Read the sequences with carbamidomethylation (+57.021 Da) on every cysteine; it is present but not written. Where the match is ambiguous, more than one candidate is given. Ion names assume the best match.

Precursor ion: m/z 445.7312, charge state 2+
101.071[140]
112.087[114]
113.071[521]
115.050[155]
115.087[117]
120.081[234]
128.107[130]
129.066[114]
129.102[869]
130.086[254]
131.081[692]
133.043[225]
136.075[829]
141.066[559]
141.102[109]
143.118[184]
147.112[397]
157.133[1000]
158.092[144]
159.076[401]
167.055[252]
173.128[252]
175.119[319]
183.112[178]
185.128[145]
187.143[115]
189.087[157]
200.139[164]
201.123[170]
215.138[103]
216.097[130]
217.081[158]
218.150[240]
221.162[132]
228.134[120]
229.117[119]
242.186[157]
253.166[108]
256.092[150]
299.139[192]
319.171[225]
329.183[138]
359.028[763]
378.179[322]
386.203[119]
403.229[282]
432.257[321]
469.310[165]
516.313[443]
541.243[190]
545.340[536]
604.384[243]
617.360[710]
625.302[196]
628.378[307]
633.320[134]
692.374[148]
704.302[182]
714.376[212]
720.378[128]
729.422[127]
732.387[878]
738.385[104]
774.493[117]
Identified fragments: 112.09 = imm R-NH3; 131.08 = a2; 141.07 = b2-H2O; 159.08 = b2; 229.12 = y2-H2O; 256.09 = b3-H2O; 386.20 = y3-NH3; 403.23 = y3; 516.31 = y4; 617.36 = y5; 714.38 = y6-H2O; 732.39 = y6
Proposed peptide: GTDTLREV
Estimated confidence: 99%
Elemental formula: C36H63N11O15
Calculated monoisotopic mass: 889.4505 Da
Bonds covered: 4 of 7
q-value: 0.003
Taxon: Homo sapiens

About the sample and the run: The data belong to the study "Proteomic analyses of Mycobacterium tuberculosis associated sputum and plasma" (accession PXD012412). The study covers Mycobacterium tuberculosis and Homo sapiens. The sample: extract: FASP tryptic digest. Proteolysis was carried out with trypsin. Instrument and fragmentation method: Q Exactive, HCD.